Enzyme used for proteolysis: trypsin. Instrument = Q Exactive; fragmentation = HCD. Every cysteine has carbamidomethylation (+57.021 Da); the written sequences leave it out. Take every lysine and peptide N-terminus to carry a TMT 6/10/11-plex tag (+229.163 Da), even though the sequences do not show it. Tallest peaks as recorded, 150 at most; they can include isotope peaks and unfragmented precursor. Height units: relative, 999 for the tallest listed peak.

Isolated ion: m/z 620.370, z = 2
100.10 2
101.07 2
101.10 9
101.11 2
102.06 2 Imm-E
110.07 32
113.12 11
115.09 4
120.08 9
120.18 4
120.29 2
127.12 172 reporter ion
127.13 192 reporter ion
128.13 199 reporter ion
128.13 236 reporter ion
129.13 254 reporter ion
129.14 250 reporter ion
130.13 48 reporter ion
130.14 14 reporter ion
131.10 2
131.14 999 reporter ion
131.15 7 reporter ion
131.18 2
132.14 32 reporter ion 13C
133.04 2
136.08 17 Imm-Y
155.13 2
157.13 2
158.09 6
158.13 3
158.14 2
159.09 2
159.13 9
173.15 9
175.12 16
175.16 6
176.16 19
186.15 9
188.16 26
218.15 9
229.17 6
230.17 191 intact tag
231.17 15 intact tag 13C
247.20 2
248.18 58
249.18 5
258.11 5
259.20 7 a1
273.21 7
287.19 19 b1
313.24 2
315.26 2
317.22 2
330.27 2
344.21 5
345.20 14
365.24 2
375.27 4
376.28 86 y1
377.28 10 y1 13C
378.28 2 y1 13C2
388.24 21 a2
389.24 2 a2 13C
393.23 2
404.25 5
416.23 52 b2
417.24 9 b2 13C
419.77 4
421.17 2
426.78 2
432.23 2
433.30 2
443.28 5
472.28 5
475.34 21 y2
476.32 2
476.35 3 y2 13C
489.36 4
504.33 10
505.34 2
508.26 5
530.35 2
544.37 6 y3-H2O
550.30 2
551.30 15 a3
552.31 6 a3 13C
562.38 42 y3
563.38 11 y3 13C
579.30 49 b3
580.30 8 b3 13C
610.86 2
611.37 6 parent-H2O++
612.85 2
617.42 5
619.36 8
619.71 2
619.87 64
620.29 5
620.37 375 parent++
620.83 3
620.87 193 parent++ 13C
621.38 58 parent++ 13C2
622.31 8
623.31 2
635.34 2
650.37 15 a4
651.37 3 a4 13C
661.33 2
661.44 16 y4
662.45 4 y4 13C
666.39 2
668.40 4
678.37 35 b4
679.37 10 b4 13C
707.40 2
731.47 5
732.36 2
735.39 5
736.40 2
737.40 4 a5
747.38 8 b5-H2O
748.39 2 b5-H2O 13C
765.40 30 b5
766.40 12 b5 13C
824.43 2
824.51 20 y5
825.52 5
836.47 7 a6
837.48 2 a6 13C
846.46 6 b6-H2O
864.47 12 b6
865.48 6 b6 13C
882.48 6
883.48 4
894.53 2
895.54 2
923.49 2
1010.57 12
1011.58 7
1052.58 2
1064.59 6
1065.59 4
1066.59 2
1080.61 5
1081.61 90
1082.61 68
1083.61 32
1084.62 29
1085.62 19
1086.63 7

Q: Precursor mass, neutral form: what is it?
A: 1238.725 Da, from (m/z − 1.00728) × 2.

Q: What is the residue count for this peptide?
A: 7 amino acid residues.

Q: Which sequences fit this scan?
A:
* GEYVSVK: near certain, 99%

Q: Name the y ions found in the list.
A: y1, y2, y3, y4 and y5.